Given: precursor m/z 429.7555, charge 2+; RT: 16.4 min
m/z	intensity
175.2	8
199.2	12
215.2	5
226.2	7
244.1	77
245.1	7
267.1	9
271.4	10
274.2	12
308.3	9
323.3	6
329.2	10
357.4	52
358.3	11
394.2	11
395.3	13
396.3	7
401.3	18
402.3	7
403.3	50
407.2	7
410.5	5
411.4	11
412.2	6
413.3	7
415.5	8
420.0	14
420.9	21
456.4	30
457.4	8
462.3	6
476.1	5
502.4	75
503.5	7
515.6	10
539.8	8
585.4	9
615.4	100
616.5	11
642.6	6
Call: SGVLVEVR 99%
Mods: none; Chemical formula: C37H67N11O12; Error: -0.7 ppm; Explained intensity: 72%; Cleavages seen: 5 of 7; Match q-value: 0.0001; Protein's organism: Trypanosoma brucei; Precursor neutral mass: 857.496 Da
What each peak is:
175.2 y1
226.2 b3-H2O
244.1 b3
274.2 y2
308.3 y5++
329.2 a4
357.4 b4
358.3 b4 M+1
403.3 y3
420.9 p-H2O++
456.4 b5
457.4 b5 M+1
502.4 y4
503.5 y4 M+1
585.4 b6
615.4 y5
616.5 y5 M+1

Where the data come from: Taxon: Trypanosoma brucei brucei TREU927. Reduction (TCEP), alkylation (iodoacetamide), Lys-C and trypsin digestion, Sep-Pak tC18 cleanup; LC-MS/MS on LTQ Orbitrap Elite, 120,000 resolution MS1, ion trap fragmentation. Conditions of this sample: strain: TREU927; material: affinity-purified mitoribosomal small subunit assembly intermediate. Proteolysis: trypsin. Mass spectrometer used: LTQ Orbitrap Elite. Fragment masses are of low resolution, good to about 0.5 m/z.